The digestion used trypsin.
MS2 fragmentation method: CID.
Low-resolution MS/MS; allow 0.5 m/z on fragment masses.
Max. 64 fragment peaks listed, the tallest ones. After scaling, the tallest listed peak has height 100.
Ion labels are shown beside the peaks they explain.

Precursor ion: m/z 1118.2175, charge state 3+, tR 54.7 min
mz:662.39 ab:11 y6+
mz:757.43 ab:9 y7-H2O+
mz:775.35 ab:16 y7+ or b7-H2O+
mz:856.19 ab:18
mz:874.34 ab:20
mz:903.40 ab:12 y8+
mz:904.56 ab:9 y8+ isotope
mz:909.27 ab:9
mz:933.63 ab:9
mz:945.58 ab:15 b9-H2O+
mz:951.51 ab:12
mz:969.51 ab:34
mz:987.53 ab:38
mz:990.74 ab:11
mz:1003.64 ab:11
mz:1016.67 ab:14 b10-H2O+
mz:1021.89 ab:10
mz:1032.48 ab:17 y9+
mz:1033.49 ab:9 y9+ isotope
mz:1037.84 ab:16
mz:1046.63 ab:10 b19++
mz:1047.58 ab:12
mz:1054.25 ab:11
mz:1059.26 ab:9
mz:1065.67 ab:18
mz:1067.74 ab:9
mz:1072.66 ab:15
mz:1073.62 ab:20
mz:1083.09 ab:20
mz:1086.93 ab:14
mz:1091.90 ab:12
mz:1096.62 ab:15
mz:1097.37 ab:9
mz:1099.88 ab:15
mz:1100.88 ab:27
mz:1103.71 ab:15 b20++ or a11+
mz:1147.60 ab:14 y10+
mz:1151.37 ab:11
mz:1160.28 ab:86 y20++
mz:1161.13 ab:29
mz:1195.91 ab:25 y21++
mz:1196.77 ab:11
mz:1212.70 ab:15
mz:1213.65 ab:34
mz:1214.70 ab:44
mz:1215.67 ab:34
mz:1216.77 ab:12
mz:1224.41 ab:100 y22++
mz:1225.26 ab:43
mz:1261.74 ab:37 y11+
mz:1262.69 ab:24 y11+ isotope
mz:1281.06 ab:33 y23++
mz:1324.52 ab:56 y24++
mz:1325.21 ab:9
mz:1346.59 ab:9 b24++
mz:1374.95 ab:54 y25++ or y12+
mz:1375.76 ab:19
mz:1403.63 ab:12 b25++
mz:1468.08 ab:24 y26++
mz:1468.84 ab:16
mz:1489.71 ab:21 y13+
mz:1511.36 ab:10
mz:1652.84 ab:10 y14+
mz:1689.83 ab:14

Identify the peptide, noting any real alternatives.
LSAFWTSLGAPNRLADYDINDEQLDTIADK, probability 99%

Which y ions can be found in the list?
y6, y8, y9, y10, y11, y13, y14, y20, y21, y22, y23, y24 and y26.